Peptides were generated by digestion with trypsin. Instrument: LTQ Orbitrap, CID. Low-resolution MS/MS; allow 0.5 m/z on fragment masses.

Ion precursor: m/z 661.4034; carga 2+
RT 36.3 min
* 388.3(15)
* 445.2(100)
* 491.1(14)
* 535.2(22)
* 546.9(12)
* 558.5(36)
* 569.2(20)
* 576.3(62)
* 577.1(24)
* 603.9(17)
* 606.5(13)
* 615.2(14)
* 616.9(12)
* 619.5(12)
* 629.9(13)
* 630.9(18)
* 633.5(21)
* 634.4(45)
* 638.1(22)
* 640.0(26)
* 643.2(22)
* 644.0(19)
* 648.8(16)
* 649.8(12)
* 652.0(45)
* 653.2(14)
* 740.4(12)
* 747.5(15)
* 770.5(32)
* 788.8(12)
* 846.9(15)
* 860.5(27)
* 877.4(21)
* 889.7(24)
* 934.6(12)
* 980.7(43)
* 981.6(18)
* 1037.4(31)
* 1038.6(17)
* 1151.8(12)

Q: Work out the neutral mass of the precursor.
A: Multiplying (m/z − 1.00728) by 2 gives a neutral mass of 1320.792 Da.

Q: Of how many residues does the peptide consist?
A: Number of residues: 13.

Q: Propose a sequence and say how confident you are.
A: AVNGPLVILGNVR
Confidence: 99%

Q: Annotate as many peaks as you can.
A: 388.3 = y3, 445.2 = y4, 491.1 = y9^2+, 558.5 = y5, 576.3 = y11^2+, 633.5 = b7-H2O, 634.4 = b7-NH3, 652.0 = precursor-H2O^2+, 747.5 = b8-NH3, 770.5 = y7, 860.5 = b9-NH3, 877.4 = b9, 934.6 = b10, 980.7 = y9, 981.6 = y9 M+1, 1037.4 = y10, 1038.6 = y10 M+1, 1151.8 = y11

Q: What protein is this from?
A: Vacuolar proton pump subunit B (Tb11.01.3560, Q383B1), residues 41 to 53.

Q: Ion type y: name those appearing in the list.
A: y3, y4, y5, y7, y9, y10 and y11.

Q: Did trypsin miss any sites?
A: The peptide contains none.

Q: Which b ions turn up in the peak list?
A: b9 and b10.